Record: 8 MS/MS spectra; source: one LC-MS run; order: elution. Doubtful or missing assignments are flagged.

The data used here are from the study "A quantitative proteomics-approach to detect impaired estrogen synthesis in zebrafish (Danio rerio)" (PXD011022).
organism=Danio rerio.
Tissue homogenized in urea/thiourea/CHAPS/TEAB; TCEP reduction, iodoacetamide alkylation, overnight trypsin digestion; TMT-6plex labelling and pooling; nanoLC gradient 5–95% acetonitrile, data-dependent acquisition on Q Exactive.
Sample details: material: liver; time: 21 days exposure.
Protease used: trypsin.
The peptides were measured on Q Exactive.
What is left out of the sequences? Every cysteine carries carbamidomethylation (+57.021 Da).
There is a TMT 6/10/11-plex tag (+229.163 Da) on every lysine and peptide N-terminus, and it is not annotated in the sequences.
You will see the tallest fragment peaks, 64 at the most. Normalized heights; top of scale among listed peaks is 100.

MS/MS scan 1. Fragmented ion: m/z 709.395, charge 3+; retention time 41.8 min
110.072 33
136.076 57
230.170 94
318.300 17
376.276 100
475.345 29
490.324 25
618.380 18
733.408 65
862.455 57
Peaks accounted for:
- 376.28: y1 +K
- 475.35: y2 +V
- 490.32: b2 +FL
- 618.38: b3 +Q
- 733.41: b4 +D
- 862.46: b5 +E
- 110.07: immonium H
- 230.17: whole tag
Rank 1: FLQDEPPSQLEHVK via the M+1 peak
Probability: 90%
Modified residues: only the fixed ones
Source protein: Apolipoprotein A-Ib (apoa1b, A0A0R4IKF0)
Taxon: Danio rerio

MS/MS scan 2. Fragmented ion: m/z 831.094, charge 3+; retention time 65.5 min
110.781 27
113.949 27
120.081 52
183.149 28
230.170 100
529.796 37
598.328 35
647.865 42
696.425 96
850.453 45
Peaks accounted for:
- 696.43: b5
- 529.80: b8++ +PHQ
- 598.33: b9++ +H
- 647.87: b10++ +V
- 120.08: immonium F
- 230.17: whole tag
Rank 1: GPALQPHQHVFEQPTLNAFM
Probability: 60%

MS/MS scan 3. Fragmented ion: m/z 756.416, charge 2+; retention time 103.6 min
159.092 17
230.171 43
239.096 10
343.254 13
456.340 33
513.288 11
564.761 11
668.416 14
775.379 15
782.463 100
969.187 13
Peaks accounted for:
- 343.25: b1 +L
- 456.34: b2 +I
- 668.42: b4 +PD
- 782.46: b5 +N
- 230.17: whole tag
Rank 1: LIPDNPAEMALV
Probability: 85%
Modified residues: only the fixed ones
Source protein: Glutathione S-transferase rho (gstr, Q1L907)
Taxon: Danio rerio

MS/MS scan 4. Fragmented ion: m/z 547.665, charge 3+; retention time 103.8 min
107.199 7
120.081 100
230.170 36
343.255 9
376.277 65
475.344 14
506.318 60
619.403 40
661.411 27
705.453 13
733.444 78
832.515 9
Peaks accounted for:
- 376.28: y1 +K
- 475.34: y2 +V
- 661.41: y4 +DA
- 343.26: b1 +L
- 506.32: b2 +Y
- 619.40: b3 +L
- 733.44: b4 +N
- 832.52: b5 +V
- 705.45: a4
- 120.08: immonium F
- 230.17: whole tag
Rank 1: LYLNVFDAVK via the M+1 peak
Probability: 99%
Modified residues: only the fixed ones

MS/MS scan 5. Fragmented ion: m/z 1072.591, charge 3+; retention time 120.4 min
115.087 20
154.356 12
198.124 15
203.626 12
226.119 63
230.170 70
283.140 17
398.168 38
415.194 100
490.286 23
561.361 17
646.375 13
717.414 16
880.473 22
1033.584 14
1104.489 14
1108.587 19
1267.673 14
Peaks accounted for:
- 415.19: y4
- 490.29: b2 +PY
- 646.38: b4 +VG
- 717.41: b5 +A
- 880.47: b6 +Y
- 1108.59: b8 +LD
- 398.17: y4-NH3
- 561.36: a3
- 198.12: int(PQ-CO)
- 226.12: int(PQ)
- 283.14: int(PQG)
- 230.17: whole tag
Rank 1: PYVGAYLDSAINNVKPVLDTVLPQGN
Probability: 60%

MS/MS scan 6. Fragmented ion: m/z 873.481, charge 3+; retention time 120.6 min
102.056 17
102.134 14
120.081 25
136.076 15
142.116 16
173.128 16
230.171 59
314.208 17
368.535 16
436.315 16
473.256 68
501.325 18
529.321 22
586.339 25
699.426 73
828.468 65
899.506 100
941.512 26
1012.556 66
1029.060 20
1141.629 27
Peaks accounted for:
- 473.26: b3 +GEG
- 586.34: b4 +L
- 699.43: b5 +L
- 828.47: b6 +E
- 102.06: immonium E
- 230.17: whole tag
Rank 1: GEGLLEGVDWLQDQIRAMK via the M+2 peak
Probability: 60%

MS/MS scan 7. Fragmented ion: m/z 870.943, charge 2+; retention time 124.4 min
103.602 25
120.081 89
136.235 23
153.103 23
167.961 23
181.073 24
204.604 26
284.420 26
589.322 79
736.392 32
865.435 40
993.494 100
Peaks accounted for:
- 589.32: b3 +MLD
- 736.39: b4 +F
- 865.44: b5 +E
- 993.49: b6 +Q
- 120.08: immonium F
Rank 1: MLDFEQFLPMLQ
Probability: 75%

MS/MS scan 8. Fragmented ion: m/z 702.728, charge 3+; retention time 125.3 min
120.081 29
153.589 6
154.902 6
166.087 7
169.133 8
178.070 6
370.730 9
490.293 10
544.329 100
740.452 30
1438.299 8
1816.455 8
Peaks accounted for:
- 166.09: y1 +F
- 544.33: b3 +SIN
- 740.45: b5 +PV
- 120.08: immonium F
Rank 1: SINPVVTGLFGAVAGAASVF
Probability: 60%